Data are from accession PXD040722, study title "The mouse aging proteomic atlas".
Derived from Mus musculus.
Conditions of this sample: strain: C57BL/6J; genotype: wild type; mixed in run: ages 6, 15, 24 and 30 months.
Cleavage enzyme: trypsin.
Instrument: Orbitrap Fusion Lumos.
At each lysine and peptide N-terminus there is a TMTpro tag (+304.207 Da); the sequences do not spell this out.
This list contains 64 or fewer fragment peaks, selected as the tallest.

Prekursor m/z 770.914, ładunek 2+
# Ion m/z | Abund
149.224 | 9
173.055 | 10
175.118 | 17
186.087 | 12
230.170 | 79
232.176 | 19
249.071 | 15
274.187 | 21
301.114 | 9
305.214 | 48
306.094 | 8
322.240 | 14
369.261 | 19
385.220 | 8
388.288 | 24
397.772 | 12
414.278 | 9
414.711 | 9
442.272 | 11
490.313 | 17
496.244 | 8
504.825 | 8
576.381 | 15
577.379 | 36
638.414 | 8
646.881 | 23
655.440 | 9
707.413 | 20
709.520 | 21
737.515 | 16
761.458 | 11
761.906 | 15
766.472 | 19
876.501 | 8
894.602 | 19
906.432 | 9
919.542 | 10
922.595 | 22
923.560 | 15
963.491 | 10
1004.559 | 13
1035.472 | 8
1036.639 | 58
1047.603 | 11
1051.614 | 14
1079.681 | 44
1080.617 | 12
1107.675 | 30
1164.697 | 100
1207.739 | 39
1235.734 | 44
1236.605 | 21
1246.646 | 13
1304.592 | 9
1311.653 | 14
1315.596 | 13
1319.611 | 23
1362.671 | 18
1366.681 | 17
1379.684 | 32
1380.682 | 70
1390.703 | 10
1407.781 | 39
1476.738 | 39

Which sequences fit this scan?
KGQGGAGAGDD
Conf.: secure, 99%

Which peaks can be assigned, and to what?
249.071 y2, 306.094 y3, 737.515 b1, 922.595 b3, 1036.639 b5, 1107.675 b6, 1164.697 b7, 1235.734 b8, 646.881 b9 2+, 1407.781 b10, 709.520 a1, 894.602 a3, 1079.681 a6, 1207.739 a8, 761.906 p-H2O 2+, 186.087 int(GGA), 301.114 int(GAGD), 305.214 whole tag

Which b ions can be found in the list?
b1, b3, b5, b6, b7, b8, b9 and b10.

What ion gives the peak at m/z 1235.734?
It is b8 at m/z 1235.734: the first 8 residues (KGQGGAGA), charge 1+.